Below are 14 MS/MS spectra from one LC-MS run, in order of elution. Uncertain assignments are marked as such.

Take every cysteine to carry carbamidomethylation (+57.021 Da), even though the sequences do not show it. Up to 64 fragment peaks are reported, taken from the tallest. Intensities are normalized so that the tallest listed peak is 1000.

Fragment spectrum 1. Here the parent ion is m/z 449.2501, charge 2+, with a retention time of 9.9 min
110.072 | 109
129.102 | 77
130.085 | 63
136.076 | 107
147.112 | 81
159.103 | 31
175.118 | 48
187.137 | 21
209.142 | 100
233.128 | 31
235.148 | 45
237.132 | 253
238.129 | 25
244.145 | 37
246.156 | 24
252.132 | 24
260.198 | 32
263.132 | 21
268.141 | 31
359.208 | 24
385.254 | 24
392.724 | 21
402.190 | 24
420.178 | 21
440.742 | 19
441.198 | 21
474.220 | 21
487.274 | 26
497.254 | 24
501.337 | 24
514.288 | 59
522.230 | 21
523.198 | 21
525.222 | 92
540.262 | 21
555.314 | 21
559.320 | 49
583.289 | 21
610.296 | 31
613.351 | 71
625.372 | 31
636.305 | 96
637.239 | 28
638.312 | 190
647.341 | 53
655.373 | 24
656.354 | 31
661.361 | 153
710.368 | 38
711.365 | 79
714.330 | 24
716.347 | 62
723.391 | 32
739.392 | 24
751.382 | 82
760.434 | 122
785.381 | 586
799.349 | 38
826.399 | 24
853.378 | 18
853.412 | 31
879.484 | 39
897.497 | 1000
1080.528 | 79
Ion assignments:
imm. H: 110.072
y1-H2O: 129.102
y1-NH3: 130.085
y1: 147.112
a2: 209.142
b2: 237.132
y2: 260.198
prec-NH3(2+): 440.742
y5: 501.337
b5: 525.222
b6: 638.312
y6: 661.361
a7: 723.391
b7: 751.382
y7: 760.434
prec: 897.497
Suggested sequence: HVCGALLK, highly likely
Formula: C39H68N12O10S
Calculated mass: 896.4902 Da
Explained intensity: 52%
Protein: Afamin (AFM, P43652)
Observed mass: 896.486 Da

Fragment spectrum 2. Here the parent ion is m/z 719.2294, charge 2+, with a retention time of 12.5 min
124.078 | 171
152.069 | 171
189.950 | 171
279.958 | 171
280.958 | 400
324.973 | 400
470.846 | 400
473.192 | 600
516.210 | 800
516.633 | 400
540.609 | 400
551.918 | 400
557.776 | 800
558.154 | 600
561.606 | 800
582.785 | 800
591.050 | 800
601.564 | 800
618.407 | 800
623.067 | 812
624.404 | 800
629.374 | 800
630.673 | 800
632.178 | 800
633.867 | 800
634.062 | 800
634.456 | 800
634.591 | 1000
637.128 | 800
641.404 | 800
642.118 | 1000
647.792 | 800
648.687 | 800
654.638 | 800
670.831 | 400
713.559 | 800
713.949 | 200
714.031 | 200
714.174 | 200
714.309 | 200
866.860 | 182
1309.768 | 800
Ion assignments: no assignments
Suggested sequence: no confident match
Observed mass: 1436.444 Da

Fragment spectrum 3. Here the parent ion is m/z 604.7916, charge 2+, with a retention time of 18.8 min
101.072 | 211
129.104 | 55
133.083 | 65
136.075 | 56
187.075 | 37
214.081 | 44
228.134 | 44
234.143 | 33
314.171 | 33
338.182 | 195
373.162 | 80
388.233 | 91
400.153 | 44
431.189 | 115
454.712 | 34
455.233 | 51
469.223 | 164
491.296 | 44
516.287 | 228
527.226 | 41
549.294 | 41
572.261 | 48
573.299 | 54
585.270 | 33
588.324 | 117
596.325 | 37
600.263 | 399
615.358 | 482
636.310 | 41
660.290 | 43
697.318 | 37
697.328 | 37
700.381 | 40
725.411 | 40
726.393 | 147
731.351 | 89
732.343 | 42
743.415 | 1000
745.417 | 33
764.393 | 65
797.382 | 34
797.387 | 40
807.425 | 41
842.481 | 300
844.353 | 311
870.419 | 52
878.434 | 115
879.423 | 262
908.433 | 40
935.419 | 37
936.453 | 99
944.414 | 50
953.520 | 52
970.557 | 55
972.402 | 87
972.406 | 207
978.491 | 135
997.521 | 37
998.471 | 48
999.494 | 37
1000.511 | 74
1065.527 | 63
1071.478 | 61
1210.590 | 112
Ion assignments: no assignments
Suggested sequence: not identified
Observed mass: 1207.569 Da

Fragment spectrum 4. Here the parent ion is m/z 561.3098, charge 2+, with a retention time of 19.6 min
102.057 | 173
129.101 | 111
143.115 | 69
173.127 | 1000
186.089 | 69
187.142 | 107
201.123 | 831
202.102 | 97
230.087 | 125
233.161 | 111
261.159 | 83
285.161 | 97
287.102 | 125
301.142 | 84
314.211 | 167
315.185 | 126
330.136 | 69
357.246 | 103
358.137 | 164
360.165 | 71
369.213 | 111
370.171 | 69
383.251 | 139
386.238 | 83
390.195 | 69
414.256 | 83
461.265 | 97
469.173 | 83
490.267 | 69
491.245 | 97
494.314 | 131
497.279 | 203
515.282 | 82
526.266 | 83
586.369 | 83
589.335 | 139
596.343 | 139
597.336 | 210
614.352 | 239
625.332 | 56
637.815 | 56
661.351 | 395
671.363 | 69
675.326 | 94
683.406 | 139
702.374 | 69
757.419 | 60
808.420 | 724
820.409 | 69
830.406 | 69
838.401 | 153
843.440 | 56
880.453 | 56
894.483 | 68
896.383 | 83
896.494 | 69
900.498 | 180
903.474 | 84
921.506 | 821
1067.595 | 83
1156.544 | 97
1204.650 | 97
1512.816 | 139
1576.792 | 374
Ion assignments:
y1-H2O: 129.101
a2: 173.127
b2: 201.123
int. IF: 261.159
b3: 314.211
y4: 390.195
y5: 491.245
y7: 661.351
y8: 808.420
y9: 921.506
Suggested sequence: TVIFVATGEGK, more likely than not
Observed mass: 1120.605 Da

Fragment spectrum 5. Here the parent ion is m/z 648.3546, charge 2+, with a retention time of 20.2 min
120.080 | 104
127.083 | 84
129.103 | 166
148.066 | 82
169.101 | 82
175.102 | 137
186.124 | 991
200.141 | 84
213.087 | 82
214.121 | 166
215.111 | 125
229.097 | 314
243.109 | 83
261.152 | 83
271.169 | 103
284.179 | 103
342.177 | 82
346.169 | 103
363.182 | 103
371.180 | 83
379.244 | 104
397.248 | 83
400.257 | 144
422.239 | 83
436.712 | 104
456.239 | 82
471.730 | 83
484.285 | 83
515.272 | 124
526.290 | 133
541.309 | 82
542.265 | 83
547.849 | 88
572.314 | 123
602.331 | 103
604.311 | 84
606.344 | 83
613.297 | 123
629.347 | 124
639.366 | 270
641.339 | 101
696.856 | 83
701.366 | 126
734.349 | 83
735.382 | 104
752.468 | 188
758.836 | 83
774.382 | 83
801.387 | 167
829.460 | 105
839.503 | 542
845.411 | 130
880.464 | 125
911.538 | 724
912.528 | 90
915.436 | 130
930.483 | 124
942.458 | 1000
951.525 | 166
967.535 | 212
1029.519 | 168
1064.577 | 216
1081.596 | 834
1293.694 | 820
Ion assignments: no assignments
Suggested sequence: no peptide assigned
Observed mass: 1294.695 Da

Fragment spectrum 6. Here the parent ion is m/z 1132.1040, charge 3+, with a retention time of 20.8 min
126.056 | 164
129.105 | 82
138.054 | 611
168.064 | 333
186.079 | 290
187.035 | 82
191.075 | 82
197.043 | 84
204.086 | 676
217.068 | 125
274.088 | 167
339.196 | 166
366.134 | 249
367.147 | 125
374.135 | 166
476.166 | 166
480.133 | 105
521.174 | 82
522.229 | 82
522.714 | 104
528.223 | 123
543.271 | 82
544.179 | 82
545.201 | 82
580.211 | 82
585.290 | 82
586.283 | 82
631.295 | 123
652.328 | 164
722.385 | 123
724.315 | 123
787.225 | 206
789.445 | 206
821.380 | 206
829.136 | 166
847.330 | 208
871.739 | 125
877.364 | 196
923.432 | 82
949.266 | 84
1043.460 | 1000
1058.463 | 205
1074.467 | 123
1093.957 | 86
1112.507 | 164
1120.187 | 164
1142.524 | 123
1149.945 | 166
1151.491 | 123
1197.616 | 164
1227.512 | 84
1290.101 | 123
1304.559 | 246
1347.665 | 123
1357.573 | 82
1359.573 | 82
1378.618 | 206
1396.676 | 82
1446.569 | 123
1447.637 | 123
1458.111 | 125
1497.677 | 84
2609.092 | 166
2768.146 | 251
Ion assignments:
y8(2+): 522.229
b6: 787.225
y6: 847.330
y8: 1043.460
y9: 1142.524
y23(2+): 1304.559
y11: 1359.573
y25(2+): 1458.111
y24: 2768.146
Suggested sequence: M(ox)DGCFCPEGTVYDDIGDSGCVPVSQCHCR, highly likely
Formula: C135H204N40O51S6
Calculated mass: 3393.2923 Da
Explained intensity: 22%
Protein: Mucin-2 (MUC2, Q02817)
Observed mass: 3393.290 Da

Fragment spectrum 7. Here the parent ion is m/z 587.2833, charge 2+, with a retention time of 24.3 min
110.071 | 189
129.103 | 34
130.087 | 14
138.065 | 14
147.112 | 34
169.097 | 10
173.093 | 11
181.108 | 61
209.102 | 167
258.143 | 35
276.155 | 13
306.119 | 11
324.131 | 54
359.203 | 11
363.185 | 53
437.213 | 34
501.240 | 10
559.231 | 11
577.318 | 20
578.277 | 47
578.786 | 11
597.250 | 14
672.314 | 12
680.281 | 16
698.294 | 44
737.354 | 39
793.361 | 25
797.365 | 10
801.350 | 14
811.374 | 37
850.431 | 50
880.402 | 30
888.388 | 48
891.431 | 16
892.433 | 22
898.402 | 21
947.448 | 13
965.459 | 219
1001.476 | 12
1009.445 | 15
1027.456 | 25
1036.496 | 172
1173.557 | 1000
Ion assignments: no assignments
Suggested sequence: none found
Observed mass: 1172.552 Da

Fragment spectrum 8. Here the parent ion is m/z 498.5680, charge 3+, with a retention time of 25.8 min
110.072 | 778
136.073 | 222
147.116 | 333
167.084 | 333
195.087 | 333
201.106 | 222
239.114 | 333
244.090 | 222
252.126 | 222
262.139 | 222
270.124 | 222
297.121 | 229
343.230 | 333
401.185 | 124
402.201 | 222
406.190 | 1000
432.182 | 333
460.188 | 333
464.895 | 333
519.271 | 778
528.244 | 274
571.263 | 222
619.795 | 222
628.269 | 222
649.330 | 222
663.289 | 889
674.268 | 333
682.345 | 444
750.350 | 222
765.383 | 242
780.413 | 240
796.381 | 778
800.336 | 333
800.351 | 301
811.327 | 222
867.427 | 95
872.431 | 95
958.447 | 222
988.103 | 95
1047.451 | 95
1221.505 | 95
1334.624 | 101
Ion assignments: no assignments
Suggested sequence: unassigned
Observed mass: 1492.682 Da

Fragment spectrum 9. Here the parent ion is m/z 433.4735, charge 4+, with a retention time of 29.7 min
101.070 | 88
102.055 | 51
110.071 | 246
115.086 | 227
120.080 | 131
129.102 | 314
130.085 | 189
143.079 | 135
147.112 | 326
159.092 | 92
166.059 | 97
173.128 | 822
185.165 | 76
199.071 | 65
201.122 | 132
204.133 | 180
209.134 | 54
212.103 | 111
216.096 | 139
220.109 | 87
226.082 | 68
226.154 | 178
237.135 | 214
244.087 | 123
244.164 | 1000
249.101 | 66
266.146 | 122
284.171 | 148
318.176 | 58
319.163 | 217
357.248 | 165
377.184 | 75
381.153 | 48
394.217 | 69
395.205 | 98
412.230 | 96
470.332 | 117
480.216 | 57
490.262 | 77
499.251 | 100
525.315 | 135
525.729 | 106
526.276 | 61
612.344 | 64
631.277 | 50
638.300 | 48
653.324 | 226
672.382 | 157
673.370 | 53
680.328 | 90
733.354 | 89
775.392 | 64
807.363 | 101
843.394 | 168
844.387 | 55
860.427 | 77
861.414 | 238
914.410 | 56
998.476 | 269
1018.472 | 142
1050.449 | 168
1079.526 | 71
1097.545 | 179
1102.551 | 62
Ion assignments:
imm. E: 102.055
imm. H: 110.071
imm. F: 120.080
y1-H2O: 129.102
y1-NH3: 130.085
y1: 147.112
y2-H2O: 226.154
y2: 244.164
b3: 395.205
y13(2+): 733.354
Suggested sequence: KHETNITFSDTVNPK, more likely than not
Observed mass: 1729.865 Da

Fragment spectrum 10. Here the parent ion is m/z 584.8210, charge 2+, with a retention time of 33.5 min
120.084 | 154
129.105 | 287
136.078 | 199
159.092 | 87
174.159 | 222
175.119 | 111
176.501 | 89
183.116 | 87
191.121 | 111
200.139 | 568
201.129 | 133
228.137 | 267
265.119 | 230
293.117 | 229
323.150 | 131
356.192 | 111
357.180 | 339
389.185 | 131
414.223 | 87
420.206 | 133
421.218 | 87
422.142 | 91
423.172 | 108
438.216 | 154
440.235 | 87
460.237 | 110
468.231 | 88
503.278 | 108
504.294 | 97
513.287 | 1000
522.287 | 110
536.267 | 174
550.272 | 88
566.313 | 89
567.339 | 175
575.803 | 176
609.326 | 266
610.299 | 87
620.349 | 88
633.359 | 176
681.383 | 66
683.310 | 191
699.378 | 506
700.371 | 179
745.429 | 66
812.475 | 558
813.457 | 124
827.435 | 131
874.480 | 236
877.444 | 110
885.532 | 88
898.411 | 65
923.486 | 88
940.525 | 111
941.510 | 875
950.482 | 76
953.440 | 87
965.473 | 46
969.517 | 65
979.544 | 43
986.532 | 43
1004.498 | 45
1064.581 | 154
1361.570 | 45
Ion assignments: no assignments
Suggested sequence: unidentified
Observed mass: 1167.627 Da

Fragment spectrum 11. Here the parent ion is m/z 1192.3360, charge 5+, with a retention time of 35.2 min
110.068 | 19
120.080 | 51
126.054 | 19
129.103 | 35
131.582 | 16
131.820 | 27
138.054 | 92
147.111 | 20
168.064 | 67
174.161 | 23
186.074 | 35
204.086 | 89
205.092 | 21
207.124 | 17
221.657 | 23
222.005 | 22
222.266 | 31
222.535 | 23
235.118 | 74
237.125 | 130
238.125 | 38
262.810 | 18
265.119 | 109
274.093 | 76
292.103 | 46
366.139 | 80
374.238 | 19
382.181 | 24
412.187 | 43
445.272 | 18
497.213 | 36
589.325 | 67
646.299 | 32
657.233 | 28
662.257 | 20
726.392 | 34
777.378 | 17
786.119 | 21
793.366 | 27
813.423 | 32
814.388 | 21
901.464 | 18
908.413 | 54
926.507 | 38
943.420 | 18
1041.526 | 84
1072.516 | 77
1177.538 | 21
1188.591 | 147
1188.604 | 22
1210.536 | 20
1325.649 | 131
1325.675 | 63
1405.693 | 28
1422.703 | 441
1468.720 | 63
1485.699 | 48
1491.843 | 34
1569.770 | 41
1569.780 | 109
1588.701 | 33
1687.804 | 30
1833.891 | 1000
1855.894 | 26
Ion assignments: no assignments
Suggested sequence: no confident match
Observed mass: 5956.644 Da

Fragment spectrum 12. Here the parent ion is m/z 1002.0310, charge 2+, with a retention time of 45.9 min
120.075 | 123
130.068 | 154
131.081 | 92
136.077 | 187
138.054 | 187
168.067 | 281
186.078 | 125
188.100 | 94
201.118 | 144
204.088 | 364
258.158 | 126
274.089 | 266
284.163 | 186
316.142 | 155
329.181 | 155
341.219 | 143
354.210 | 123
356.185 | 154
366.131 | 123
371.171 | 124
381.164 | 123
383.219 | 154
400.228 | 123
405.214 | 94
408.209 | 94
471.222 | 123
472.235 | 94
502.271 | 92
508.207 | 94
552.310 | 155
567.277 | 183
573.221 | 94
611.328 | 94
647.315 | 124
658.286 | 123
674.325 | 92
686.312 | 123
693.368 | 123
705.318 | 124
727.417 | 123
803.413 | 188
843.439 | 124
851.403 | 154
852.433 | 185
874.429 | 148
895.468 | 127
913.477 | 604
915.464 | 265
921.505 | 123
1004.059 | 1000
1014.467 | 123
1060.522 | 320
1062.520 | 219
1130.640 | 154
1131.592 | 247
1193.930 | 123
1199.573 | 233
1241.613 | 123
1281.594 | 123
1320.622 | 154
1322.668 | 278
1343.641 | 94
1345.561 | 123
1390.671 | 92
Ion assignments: no assignments
Suggested sequence: no confident match
Observed mass: 2002.047 Da

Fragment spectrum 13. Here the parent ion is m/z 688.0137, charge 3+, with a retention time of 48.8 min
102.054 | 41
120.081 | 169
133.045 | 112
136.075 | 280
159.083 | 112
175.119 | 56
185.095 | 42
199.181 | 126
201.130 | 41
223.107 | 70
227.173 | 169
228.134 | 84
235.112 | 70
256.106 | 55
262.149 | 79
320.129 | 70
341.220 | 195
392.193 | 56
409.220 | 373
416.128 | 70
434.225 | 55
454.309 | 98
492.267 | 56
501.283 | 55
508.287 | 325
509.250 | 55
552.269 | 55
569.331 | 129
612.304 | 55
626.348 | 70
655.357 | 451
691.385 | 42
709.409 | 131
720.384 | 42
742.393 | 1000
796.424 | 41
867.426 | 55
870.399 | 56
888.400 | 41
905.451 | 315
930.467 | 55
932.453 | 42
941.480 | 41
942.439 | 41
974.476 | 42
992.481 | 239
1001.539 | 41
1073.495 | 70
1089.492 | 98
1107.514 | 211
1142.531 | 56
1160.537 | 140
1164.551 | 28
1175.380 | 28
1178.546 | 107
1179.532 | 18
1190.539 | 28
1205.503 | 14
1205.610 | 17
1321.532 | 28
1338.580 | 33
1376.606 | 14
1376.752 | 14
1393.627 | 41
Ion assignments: no assignments
Suggested sequence: unidentified
Observed mass: 2061.019 Da
Several fragments fit a peptide of similar m/z: LLNLDGTCADSYSFVFSR, charge 3, m/z 688.99; its peaks: y1 175.119, y2 262.149, b3 341.220, y3 409.220, y4 508.287, b5 569.331, b6 626.348, y5 655.357, y6 742.393, y7 905.451, y8 992.481, b10 1073.495, y9 1107.514, y10 1178.546, y11 1338.580

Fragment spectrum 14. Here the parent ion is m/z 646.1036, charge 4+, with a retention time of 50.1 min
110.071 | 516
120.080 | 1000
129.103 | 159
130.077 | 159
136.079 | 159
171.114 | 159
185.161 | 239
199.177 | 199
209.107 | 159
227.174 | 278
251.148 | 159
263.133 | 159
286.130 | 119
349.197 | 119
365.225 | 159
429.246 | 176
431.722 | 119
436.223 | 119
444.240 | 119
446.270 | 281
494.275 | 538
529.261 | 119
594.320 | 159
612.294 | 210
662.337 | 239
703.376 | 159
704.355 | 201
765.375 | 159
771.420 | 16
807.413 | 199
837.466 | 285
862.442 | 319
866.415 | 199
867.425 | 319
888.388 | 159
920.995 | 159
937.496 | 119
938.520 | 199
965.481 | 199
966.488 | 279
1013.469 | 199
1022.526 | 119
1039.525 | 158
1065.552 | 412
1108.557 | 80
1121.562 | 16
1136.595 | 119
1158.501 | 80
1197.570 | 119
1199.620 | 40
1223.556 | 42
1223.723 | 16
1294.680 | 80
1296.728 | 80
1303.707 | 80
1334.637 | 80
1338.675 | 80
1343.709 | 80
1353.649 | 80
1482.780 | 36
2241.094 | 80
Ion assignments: no assignments
Suggested sequence: no confident match
Observed mass: 2580.385 Da

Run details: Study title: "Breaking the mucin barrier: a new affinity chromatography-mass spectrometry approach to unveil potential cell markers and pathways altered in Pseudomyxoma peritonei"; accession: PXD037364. The study covers Homo sapiens and Trypanosoma cruzi cruzi. Protease used: trypsin. Data acquired on TripleTOF 6600.